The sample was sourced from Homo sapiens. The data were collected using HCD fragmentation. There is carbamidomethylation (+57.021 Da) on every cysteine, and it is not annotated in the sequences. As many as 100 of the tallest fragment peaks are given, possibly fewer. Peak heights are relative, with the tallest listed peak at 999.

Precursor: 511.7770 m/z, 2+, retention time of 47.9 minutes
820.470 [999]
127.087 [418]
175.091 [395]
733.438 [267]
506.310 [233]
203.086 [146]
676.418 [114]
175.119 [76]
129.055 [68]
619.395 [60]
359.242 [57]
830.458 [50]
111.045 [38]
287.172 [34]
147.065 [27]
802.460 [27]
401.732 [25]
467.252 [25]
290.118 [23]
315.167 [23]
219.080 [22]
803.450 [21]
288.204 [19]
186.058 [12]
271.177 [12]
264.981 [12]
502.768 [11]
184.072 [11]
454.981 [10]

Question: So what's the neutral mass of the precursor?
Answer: 1021.539 Da, i.e. (m/z − 1.00728) × 2.

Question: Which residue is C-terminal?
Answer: Arginine, symbol R.

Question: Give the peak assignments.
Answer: y1 +R (175.119), y2 +I (288.204), y3 +A (359.242), y4 +F (506.310), y5 +I (619.395), y6 +G (676.418), y7 +G (733.438), y8 +S (820.470), b2 +AM (203.086), b3 +S (290.118), y2-NH3 (271.177), y8-H2O (802.460), y8-NH3 (803.450), y8-H2O^2 (401.732), y9-H2O^2 (467.252), a2 (175.091), precursor-H2O^2 (502.768), internal MS (219.080), internal SGGI (315.167)

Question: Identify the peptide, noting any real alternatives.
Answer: AMSGGIFAIR (secure)

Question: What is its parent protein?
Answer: Inactive polypeptide N-acetylgalactosaminyltransferase-like protein 5 (GALNTL5, Q7Z4T8), residues 306 to 315.

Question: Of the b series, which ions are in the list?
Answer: b2 and b3.